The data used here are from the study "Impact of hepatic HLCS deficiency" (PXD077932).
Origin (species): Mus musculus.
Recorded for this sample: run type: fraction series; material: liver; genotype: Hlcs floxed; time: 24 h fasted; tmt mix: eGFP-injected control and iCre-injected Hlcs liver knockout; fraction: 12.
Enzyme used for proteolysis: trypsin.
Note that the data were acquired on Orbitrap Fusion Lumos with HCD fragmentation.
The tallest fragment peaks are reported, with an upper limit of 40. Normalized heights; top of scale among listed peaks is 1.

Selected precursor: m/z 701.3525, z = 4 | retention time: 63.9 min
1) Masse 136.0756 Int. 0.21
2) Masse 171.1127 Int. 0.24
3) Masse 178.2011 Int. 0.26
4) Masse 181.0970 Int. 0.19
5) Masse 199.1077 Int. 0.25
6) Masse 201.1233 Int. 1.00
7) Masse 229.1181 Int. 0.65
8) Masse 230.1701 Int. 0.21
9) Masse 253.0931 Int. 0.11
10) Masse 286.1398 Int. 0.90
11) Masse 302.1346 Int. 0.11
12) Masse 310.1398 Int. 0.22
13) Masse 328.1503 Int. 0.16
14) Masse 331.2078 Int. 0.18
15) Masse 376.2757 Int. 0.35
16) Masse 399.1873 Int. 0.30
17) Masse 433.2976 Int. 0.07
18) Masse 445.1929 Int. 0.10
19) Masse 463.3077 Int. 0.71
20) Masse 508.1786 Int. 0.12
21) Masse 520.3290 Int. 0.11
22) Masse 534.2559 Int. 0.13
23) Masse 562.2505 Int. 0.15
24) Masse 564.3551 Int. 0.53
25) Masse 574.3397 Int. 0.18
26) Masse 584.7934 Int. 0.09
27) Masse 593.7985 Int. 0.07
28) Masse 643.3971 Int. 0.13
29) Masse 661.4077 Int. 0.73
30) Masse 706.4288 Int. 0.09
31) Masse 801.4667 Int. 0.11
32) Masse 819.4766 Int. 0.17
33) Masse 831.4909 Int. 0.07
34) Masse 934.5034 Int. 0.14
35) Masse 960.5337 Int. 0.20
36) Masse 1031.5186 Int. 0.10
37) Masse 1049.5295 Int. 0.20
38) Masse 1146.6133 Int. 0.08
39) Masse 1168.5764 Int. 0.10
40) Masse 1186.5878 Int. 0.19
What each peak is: y1 at 376.2757, y2 at 463.3077, y3 at 564.3551, y4 at 661.4077, y4^2+ at 331.2078, y6 at 819.4766, y7 at 934.5034, y8 at 1049.5295, y9 at 1186.5878, y9^2+ at 593.7985, b2 at 229.1181, b3 at 286.1398, y4-H2O at 643.3971, y6-H2O at 801.4667, y8-H2O at 1031.5186, y9-H2O at 1168.5764, y9-H2O^2+ at 584.7934, a2 at 201.1233, LG internal at 171.1127, PT-H2O internal at 181.0970, PT internal at 199.1077, HD internal at 253.0931, TEA internal at 302.1346, PTE-H2O internal at 310.1398, PTE internal at 328.1503, PTEA internal at 399.1873, SVEE internal at 445.1929, PTEAY internal at 562.2505, Y immonium at 136.0756, cleaved tag at 230.1701
Ranked matches:
- DLGLPTEAYISVEEVHDDGTPTSK[TMT6plex] - 90%
Monoisotopic mass: 2801.3810 Da; Bonds covered: 10 of 23; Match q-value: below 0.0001; Source protein: 26S proteasome non-ATPase regulatory subunit 7 (Psmd7, P26516); Position in protein: 130-153; Taxon: Mus musculus; Order taken from the database: D1-L2, L4-V15, G19-T20